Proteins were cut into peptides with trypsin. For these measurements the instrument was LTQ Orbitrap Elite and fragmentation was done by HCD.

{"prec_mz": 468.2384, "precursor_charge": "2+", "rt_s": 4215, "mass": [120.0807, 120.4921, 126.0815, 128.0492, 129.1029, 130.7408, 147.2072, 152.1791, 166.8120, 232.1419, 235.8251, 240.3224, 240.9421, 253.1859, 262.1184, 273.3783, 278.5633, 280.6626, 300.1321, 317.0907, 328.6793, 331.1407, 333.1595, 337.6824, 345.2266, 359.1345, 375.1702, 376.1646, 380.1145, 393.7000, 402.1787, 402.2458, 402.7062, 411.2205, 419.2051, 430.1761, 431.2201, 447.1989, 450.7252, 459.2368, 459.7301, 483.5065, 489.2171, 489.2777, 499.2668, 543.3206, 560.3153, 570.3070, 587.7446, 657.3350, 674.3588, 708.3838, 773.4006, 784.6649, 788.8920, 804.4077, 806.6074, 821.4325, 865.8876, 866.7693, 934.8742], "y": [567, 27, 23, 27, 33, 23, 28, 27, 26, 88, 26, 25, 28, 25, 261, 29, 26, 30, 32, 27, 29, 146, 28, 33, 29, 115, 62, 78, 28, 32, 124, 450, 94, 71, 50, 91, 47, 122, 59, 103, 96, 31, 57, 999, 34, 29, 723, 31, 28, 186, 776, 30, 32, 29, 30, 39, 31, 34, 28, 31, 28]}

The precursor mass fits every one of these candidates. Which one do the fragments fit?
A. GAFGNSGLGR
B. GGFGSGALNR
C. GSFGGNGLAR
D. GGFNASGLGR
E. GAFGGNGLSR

Candidate D. The b and y ion matches total 6 for A, 6 for B, 0 for C, 13 for D and 1 for E.

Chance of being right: 99%
Explained peaks: 232.1419 [y2] | 345.2266 [y3] | 402.2458 [y4] | 489.2777 [y5] | 560.3153 [y6] | 280.6626 [y6²⁺] | 674.3588 [y7] | 337.6824 [y7²⁺] | 821.4325 [y8] | 411.2205 [y8²⁺] | 262.1184 [b3] | 376.1646 [b4] | 447.1989 [b5] | 657.3350 [y7-NH3] | 328.6793 [y7-H2O²⁺] | 804.4077 [y8-NH3] | 402.7062 [y8-NH3²⁺] | 431.2201 [y9-NH3²⁺] | 359.1345 [b4-NH3] | 430.1761 [b5-NH3] | 419.2051 [a5] | 459.2368 [parent-H2O²⁺] | 459.7301 [parent-NH3²⁺] | 120.0807 [immonium F]